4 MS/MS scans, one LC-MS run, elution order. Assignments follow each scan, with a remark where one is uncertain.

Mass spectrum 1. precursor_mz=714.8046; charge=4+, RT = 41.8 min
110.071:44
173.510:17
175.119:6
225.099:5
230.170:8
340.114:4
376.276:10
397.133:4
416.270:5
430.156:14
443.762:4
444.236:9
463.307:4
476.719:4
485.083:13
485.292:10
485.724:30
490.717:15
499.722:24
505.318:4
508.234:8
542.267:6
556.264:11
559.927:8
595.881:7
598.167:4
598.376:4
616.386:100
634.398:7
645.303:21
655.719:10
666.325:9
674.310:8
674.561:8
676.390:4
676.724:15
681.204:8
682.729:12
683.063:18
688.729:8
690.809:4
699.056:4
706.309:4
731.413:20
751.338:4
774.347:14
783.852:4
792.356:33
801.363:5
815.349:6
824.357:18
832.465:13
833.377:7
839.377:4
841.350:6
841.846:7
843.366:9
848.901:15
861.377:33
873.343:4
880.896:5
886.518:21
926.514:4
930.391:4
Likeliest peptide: (+229.16)-ENGDESHLPERDS(+79.97)LSEEDWM(+15.99)R [low, 55%] or (+229.16)-ENGDESHLPERDSLS(+79.97)EEDWM(+15.99)R [very low, 35%]
Peak annotations, assuming the first: 110.07: immonium H, 175.12: y1, 230.17: whole tag, 444.24: y3-CH4SO, 490.72: b7-H2O^2, 499.72: b7^2, 508.23: y3, 556.26: b8^2, 645.30: b4, 774.35: b5, 824.36: y13-H3PO4^2, 833.38: a6, 841.35: y13-CH4SO^2, 841.85: y13-CH4SO^2 M+1, 843.37: b6-H2O, 861.38: b6, 873.34: y13^2, 880.90: y14-H3PO4^2

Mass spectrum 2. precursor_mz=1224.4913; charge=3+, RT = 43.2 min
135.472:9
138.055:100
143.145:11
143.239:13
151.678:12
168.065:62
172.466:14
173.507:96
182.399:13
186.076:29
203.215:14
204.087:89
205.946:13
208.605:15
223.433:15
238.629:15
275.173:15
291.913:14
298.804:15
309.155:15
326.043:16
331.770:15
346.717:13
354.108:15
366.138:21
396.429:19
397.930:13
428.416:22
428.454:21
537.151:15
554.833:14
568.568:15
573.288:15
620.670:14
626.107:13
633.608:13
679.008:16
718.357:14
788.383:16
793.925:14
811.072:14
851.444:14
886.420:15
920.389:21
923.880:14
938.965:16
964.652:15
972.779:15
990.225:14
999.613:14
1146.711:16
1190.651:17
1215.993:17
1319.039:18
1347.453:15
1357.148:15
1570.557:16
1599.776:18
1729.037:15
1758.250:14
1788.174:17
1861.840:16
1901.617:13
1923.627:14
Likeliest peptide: no confident match

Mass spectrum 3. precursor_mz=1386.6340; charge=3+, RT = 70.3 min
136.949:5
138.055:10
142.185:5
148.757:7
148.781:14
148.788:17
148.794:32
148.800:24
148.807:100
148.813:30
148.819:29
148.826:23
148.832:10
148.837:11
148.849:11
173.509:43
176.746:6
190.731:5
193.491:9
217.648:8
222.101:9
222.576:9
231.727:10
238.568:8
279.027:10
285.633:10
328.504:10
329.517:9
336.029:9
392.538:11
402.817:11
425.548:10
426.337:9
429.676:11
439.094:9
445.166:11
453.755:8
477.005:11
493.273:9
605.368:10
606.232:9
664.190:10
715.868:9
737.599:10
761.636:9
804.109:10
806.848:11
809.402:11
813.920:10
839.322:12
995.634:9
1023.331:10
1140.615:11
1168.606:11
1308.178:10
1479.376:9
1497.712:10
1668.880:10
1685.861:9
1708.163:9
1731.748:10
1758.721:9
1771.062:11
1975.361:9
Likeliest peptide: not identified

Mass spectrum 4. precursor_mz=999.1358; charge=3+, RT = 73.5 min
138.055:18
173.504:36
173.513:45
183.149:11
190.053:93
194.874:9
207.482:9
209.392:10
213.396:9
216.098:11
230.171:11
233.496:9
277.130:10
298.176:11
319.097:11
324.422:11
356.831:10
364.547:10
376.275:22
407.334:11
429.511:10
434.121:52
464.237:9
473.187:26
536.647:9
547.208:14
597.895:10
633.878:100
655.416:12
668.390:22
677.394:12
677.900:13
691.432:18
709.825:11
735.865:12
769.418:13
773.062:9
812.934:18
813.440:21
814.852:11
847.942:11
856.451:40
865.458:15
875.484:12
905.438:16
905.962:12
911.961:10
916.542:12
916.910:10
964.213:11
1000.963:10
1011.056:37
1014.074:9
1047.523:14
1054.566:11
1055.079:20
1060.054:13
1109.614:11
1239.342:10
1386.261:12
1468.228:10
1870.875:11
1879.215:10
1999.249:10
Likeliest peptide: (+42.01)-M(+15.99)EDLDQSPLVSSSDS(+79.97)PPRPQPAFK(+229.16) [moderate, 65%] or (+42.01)-M(+15.99)EDLDQSPLVSSS(+79.97)DSPPRPQPAFK(+229.16) [very low, 30%]
Peak annotations, assuming the first: 190.05: b1, 216.10: internal QS, 230.17: whole tag, 298.18: internal SPL, 319.10: b2, 376.28: y1, 434.12: b3, 473.19: internal EDLD, 547.21: b4, 633.88: y9^2, 668.39: y10-H3PO4^2, 691.43: y4, 769.42: y12-H3PO4^2, 812.93: y13-H3PO4^2, 813.44: y13-H3PO4^2 M+1, 856.45: y14-H3PO4^2, 905.44: y14^2, 916.54: y6, 1011.06: y17-H3PO4^2, 1054.57: y18-H3PO4^2, 1060.05: y17^2

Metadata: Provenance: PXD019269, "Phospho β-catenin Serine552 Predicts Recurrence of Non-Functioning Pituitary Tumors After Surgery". Origin (species): Homo sapiens. Sample conditions: material: pituitary tumour tissue; clinical group: non-functioning pituitary tumour; extract: TiO2 phosphopeptide enrichment; tmt channels: non-invasive/non-recurrent (126), invasive (127, 129), recurrent (130); fraction: bRPLC fraction 8. The proteins were cleaved with trypsin. Instrument: LTQ Orbitrap, HCD.